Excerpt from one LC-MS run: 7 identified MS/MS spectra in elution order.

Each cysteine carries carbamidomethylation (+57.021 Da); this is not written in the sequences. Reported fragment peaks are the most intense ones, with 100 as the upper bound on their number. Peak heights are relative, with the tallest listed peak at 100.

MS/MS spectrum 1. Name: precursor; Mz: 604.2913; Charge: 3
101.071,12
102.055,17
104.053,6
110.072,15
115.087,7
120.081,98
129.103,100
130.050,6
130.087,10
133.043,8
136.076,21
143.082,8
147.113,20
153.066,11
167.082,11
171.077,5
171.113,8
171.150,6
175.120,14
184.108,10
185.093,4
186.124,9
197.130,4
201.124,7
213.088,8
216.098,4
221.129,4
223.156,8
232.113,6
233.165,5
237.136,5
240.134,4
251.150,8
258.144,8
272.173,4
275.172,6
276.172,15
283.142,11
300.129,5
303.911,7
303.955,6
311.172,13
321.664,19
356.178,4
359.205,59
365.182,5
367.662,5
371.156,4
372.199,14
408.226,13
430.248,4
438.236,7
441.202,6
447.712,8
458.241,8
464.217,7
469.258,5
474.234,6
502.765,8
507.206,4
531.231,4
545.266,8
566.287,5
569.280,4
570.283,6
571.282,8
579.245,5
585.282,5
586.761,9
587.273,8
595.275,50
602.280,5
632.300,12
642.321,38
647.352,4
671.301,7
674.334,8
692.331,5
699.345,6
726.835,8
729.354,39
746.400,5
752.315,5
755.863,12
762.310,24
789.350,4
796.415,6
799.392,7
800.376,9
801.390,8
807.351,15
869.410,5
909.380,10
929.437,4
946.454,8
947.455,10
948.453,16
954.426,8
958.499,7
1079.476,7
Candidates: {"DGKYDLDFKSPADPSR": "confident, 99%"}
Error: -0.7 ppm; Protein match: Gamma-enolase (Eno2, P17183); Location: 254-269; Order not shown by the fragments: D1-K3, P14-S15
Explained peaks: 120.081 -> F immonium, 359.205 -> y3, 729.354 -> y7, 642.321 -> y6, 136.076 -> Y immonium, 321.664 -> y6++, 807.351 -> b7, 175.120 -> y1, 755.863 -> y13++, 283.142 -> b3-H2O, 545.266 -> y5, 502.765 -> y9++, 726.835 -> b13++, 674.334 -> y12++, 954.426 -> b8, 464.217 -> b4, 474.234 -> y4, 365.182 -> y7++, 579.245 -> b5, 692.331 -> b6, 585.282 -> b10++, 356.178 -> y7-H2O++, 789.350 -> b7-H2O, 371.156 -> internal SPAD

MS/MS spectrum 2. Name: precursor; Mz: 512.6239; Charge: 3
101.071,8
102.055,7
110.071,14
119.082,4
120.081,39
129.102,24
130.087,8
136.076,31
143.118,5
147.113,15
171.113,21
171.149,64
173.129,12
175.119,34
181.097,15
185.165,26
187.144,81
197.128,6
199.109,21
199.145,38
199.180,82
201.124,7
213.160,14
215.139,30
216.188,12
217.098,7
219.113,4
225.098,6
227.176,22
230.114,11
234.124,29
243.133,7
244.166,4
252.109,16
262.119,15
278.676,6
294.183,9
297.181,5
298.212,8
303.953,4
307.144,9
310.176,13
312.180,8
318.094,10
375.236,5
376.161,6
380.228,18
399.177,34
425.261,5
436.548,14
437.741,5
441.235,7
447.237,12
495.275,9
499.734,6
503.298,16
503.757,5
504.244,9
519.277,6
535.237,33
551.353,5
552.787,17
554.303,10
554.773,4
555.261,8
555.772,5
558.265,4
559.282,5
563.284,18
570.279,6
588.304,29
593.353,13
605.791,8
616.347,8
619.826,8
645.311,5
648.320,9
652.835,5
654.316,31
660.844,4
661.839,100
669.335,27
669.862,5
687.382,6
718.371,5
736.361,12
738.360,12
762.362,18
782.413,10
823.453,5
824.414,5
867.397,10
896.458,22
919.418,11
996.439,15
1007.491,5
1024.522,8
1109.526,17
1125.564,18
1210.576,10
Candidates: {"VVVITQNIDELHR": "confident, 99%"}
Error: +2.0 ppm; Protein match: NAD-dependent protein deacylase sirtuin-5, mitochondrial (Sirt5, Q8K2C6); Location: 135-147; Order not shown by the fragments: none
Explained peaks: 171.149 -> a2, 199.145 -> b2, 175.119 -> y1, 669.335 -> y5, 896.458 -> y7, 563.284 -> y9++, 1125.564 -> y9, 110.071 -> H immonium, 554.303 -> y4, 782.413 -> y6, 504.244 -> y8-NH3++, 101.071 -> Q immonium, 312.180 -> y2, 619.826 -> y10++, 1024.522 -> y8, 298.212 -> b3, 102.055 -> E immonium, 1007.491 -> y8-NH3, 503.757 -> y8-H2O++, 425.261 -> y3, 660.844 -> y11-NH3++, 554.773 -> y9-NH3++
Likely interfering peptide: IIPTLEEYQHYK, 3+, precursor 511.94. Ions: 147.113 -> y1, 227.176 -> b2, 310.176 -> y2, 447.237 -> y3, 738.360 -> y5, 867.397 -> y6, 996.439 -> y7, 1109.526 -> y8, 1210.576 -> y9

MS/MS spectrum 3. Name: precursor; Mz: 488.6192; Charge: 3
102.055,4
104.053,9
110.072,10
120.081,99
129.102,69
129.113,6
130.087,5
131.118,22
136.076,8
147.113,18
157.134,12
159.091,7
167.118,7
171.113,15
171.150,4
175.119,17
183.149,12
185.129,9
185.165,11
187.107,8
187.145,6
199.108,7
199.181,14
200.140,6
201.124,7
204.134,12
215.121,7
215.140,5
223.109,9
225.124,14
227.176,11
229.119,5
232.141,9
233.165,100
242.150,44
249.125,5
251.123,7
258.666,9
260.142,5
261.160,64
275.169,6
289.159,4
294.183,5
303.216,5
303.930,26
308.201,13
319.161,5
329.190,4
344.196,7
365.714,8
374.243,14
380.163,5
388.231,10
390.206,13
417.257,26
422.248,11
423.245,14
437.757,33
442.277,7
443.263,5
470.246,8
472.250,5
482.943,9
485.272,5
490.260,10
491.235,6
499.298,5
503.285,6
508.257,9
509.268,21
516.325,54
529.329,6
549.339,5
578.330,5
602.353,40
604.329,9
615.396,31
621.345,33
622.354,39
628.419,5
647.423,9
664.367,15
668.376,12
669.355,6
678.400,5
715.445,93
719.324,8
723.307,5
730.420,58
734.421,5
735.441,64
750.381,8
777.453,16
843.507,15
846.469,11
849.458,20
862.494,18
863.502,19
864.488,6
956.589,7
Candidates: {"KMFTLLDVVNRK": "confident, 99%"}
Error: +1.9 ppm; Protein match: Chondroitin sulfate proteoglycan 4 (Cspg4, Q8VHY0); Location: 493-504; Order not shown by the fragments: none
Explained peaks: 120.081 -> F immonium, 129.102 -> y1-H2O, 730.420 -> y6, 516.325 -> y4, 621.345 -> b5, 615.396 -> y5, 417.257 -> y3, 849.458 -> b7, 147.113 -> y1, 843.507 -> y7, 308.201 -> y5++, 668.376 -> y11++, 104.053 -> M immonium, 258.666 -> y4++, 482.943 -> precursor-NH3+++, 508.257 -> b4, 365.714 -> y6++, 956.589 -> y8, 129.113 -> R immonium, 529.329 -> y9++, 491.235 -> b4-NH3, 303.216 -> y2, 380.163 -> internal MFT, 499.298 -> y4-NH3, 130.087 -> y1-NH3, 734.421 -> b6, 260.142 -> b2

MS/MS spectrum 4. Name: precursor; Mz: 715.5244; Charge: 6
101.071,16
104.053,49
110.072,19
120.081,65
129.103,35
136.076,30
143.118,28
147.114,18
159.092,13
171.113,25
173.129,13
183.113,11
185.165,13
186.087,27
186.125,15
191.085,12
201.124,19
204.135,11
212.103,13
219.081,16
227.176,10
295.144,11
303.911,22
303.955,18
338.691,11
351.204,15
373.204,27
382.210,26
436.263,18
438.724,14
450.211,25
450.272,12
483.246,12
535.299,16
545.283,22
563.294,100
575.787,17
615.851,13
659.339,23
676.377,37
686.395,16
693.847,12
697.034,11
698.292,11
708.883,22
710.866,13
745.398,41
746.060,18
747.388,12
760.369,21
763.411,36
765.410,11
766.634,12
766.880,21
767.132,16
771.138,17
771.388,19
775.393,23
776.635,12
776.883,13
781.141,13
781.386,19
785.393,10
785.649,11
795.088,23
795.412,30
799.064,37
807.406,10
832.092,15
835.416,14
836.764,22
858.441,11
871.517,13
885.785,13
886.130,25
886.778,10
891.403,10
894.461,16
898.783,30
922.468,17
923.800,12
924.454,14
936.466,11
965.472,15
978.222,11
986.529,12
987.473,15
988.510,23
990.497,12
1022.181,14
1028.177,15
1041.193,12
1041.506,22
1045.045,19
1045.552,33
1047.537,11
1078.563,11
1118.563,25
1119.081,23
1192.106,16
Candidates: {"HTGPGILSMANAGPNTNGSQFFICTAKTEWLDGKHVVFGK": "confident, 99%"}
Error: +0.8 ppm; Protein match: Peptidyl-prolyl cis-trans isomerase A (Ppia, P17742); Location: 92-131; Order not shown by the fragments: H1-G5, N11-A12, G13-T16, G18-Q20, C24-L31, G33-K34, H35-V36
Explained peaks: 563.294 -> b6, 120.081 -> F immonium, 104.053 -> M immonium, 745.398 -> b8-H2O, 676.377 -> b7, 763.411 -> b8, 129.103 -> y1-H2O, 1045.552 -> y18++ iso1, 143.118 -> internal GI-CO, 373.204 -> b8-H2O++, 186.087 -> internal AN, 382.210 -> b8++, 450.211 -> b5, 171.113 -> internal GI, 659.339 -> y17+++, 795.088 -> y20+++, 988.510 -> y17++, 545.283 -> b6-H2O, 760.369 -> b16++, 1045.045 -> y18++, 201.124 -> internal LS, 110.072 -> H immonium, 746.060 -> y19+++, 436.263 -> y8++, 147.114 -> y1, 575.787 -> b12++, 894.461 -> b9, 535.299 -> a6, 101.071 -> Q immonium, 686.395 -> y6, 1192.106 -> y20++, 219.081 -> internal SM, 186.125 -> y2-H2O, 351.204 -> y3, 965.472 -> b10, 438.724 -> b9-H2O++, 212.103 -> internal PN, 885.785 -> y23+++, 173.129 -> internal LS-CO, 871.517 -> y8, 159.092 -> W immonium, 450.272 -> y4, 923.800 -> y24+++, 483.246 -> b10++, 191.085 -> internal SM-CO, 986.529 -> y9, 183.113 -> internal LS-H2O, 204.135 -> y2, 697.034 -> y18+++, 338.691 -> b7++, 295.144 -> internal FF, 227.176 -> internal IL

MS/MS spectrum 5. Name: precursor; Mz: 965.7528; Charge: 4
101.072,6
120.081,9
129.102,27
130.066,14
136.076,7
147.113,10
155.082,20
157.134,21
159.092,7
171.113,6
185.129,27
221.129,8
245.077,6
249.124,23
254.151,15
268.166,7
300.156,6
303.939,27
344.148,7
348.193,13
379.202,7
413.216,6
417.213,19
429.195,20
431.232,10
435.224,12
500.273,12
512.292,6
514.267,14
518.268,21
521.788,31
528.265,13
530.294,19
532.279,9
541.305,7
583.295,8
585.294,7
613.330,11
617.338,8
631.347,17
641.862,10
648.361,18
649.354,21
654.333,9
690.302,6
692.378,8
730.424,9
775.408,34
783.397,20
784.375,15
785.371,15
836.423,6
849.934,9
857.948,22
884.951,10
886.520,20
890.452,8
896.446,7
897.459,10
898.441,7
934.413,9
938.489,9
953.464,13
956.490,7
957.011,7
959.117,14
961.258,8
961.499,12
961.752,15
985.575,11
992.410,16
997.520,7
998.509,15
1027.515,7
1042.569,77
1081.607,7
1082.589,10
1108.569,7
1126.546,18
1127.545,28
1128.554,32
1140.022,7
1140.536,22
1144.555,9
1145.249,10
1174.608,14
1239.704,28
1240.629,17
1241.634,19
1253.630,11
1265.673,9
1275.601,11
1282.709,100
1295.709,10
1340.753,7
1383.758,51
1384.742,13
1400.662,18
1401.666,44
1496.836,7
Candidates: {"DAIKPNLMQTLEGTPVFVHAGPFANIAHGNSSVLADK": "probable, 90%"}
Error: +2.4 ppm; Protein match: Monofunctional C1-tetrahydrofolate synthase, mitochondrial (Mthfd1l, Q3V3R1); Location: 659-695; Order not shown by the fragments: D1-I3, K4-L11, G13-T14, P15-V18, A20-A27, G29-D36
Explained peaks: 129.102 -> y1-H2O, 783.397 -> y23+++, 254.151 -> b5-H2O++, 961.752 -> precursor-NH3++++ iso1, 1174.608 -> y23++, 514.267 -> y10++, 953.464 -> y19++, 961.499 -> precursor-NH3++++, 1253.630 -> y25++, 613.330 -> b11++, 884.951 -> y18++, 147.113 -> y1, 654.333 -> y13-H2O++, 120.081 -> F immonium, 890.452 -> y9, 961.258 -> precursor-H2O++++, 1027.515 -> y10, 101.072 -> Q immonium, 300.156 -> b3

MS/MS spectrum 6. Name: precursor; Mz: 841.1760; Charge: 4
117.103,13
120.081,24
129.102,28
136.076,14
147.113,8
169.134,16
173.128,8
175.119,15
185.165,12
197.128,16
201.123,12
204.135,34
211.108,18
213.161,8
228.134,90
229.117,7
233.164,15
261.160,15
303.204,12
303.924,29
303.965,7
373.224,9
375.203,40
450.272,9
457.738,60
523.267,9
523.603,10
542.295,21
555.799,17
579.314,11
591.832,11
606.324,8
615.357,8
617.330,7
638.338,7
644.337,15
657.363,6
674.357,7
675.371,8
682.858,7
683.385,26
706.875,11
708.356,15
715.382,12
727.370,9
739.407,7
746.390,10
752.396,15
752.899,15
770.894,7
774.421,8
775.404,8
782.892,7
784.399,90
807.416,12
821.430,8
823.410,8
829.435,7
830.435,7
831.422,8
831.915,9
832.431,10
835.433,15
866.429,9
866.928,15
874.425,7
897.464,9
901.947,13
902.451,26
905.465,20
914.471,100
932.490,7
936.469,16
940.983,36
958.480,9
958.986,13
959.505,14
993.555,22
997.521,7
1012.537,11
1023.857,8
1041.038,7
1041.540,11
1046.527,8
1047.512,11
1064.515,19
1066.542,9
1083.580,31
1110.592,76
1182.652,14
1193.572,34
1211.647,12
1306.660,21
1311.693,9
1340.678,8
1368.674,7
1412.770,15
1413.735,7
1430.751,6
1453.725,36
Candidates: {"LFTLAESLGGYESLAELPAIM(+15.99)THASVPEKDR": "probable, 90%"}
Error: -4.8 ppm; Protein match: Cystathionine gamma-lyase (Cth, Q8VCN5); Location: 333-363; Order not shown by the fragments: L1-F2, T3-E6, S7-E12, E16-L17, P18-A24, S25-V26, P27-D30
Explained peaks: 784.399 -> y14++, 228.134 -> internal LGG, 940.983 -> y17++, 1453.725 -> y13-NH3, 120.081 -> F immonium, 905.465 -> y16++, 752.899 -> y14-CH4SO++ iso1, 752.396 -> y14-CH4SO++, 261.160 -> b2, 233.164 -> a2, 175.119 -> y1, 644.337 -> y5, 136.076 -> Y immonium, 1041.540 -> y19++ iso1, 832.431 -> y15-NH3++, 523.603 -> y14+++ iso1, 523.267 -> y14+++, 1340.678 -> a13, 675.371 -> b6, 1368.674 -> b13, 1041.038 -> y19++, 997.521 -> y18++, 830.435 -> y7, 657.363 -> b6-H2O

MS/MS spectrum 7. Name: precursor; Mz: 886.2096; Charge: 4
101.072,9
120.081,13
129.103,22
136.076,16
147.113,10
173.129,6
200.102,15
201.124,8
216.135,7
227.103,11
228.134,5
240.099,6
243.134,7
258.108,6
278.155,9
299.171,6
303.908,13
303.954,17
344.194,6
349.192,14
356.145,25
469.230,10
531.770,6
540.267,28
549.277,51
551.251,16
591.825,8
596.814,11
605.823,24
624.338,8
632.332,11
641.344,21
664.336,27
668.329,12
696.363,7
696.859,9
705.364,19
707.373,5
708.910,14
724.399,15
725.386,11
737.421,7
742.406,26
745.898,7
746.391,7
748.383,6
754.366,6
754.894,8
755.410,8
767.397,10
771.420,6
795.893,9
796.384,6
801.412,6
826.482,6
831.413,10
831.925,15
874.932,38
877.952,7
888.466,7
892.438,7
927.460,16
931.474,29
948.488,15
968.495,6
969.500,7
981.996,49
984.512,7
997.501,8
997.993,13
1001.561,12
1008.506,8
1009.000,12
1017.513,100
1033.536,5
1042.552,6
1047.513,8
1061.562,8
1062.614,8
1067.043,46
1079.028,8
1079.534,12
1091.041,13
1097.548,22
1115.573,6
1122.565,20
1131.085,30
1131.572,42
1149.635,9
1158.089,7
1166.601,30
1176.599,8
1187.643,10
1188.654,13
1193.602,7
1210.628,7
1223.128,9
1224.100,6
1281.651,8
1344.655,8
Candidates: {"QSKPVTTPEEIAQVATISANGDKDIGNIISDAMK": "confident, 99%"}
Error: +3.1 ppm; Protein match: 60 kDa heat shock protein, mitochondrial (Hspd1, P63038); Location: 158-191; Order not shown by the fragments: Q1-K3, P4-T7, P8-E9, G21-K23, G26-I28, S30-D31
Explained peaks: 1017.513 -> y20++, 549.277 -> b10++, 981.996 -> y19++, 1067.043 -> y21++, 874.932 -> y17++, 1166.601 -> y23++, 1131.085 -> y22++, 931.474 -> y18++, 540.267 -> b10-H2O++, 664.336 -> y6, 742.406 -> b7, 356.145 -> internal PEE, 605.823 -> b11++, 129.103 -> y1-H2O, 1097.548 -> b10, 641.344 -> b12++, 1122.565 -> y22-NH3++, 705.364 -> b13++, 551.251 -> y5, 948.488 -> y9, 831.925 -> b16-H2O++, 200.102 -> internal AQ, 724.399 -> b7-H2O, 349.192 -> y3, 1009.000 -> y20-NH3++, 668.329 -> internal PEEIAQ, 1079.534 -> b10-H2O, 227.103 -> internal PE, 725.386 -> b7-NH3, 596.814 -> b11-H2O++, 632.332 -> b12-H2O++, 831.413 -> y16++, 469.230 -> internal PEEI, 147.113 -> y1, 795.893 -> y15++, 696.859 -> b13-NH3++, 101.072 -> a1, 1223.128 -> y24++, 278.155 -> y2, 1176.599 -> y11, 624.338 -> b6-NH3, 201.124 -> internal VT, 1008.506 -> y20-H2O++, 1061.562 -> y10, 1281.651 -> b12, 754.894 -> b14++, 1158.089 -> y23-NH3++, 1193.602 -> b11-NH3, 696.363 -> b13-H2O++, 969.500 -> b9 iso1, 888.466 -> b17-H2O++, 216.135 -> internal SK, 746.391 -> b14-NH3++, 1210.628 -> b11, 745.898 -> b14-H2O++, 243.134 -> internal EI, 344.194 -> b3, 299.171 -> internal AQV, 968.495 -> b9, 173.129 -> internal VT-CO, 1033.536 -> b20++, 228.134 -> internal QV

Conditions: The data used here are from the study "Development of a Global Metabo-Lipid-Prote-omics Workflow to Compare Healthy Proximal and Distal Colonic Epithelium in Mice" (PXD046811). Taxonomy: Mus musculus. The sample: genotype: wild type; health: healthy. Protease: trypsin. The instrument was Q Exactive HF-X, and the fragmentation method was HCD.